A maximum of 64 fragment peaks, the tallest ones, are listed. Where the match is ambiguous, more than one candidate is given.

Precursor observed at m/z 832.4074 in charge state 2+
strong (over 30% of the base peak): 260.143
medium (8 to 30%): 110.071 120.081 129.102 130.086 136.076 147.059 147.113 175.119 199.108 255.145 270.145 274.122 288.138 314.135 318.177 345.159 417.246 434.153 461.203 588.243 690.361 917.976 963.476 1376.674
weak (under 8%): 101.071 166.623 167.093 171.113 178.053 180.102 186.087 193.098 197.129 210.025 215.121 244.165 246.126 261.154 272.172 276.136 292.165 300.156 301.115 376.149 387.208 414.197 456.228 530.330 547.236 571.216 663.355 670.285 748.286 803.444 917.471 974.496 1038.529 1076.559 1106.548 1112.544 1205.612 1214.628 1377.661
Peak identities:
y1+ +K	147.113
y2+ +N	261.154
y3+ +G	318.177
y4+ +V	417.246
y5+ +I	530.330
y6+ +C(cam)	690.361
y7+ +L	803.444
y8+ +C(cam)	963.476
y9+ +I	1076.559
y10+ +E	1205.612
y12+ +GN	1376.674
b2+ +(carb)-ML	288.138
b3+ +G	345.159
b5+ +NE	588.243
y1-H2O+	129.102
y1-NH3+	130.086
b5-NH3+	571.216
a1+	147.059
a2+	260.143
internal LG	171.113
internal IC(cam)-CO	246.126
internal IC(cam)	274.122
internal GNE	301.115
internal IC(cam)L	387.208
internal LGNE	414.197
internal C(cam)LC(cam)	434.153
internal IC(cam)LC(cam)	547.236
Putative peptide: (carb)-MLGNEIC(cam)LC(cam)IVGNK 99%
Modifications: carbamylation on the N-terminus, carbamidomethylation on C7 and carbamidomethylation on C9; Formula: C68H118N20O22S3; Theoretical neutral mass: 1662.7892 Da; Source protein: Ras-related protein Rab-21 (RAB21, Q9UL25); Species: Homo sapiens; Observed mass: 1662.800 Da; Order not shown by the fragments: M1-L2

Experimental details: The specimen is from Homo sapiens. Sample conditions: clinical group: histologically normal; time: adult; material: heart; extract: SDS-PAGE gel protein fractionation; method: gel fractionation, LTQ Orbitrap Velos; fraction: 19. Cleaved with trypsin. The data were collected using HCD fragmentation.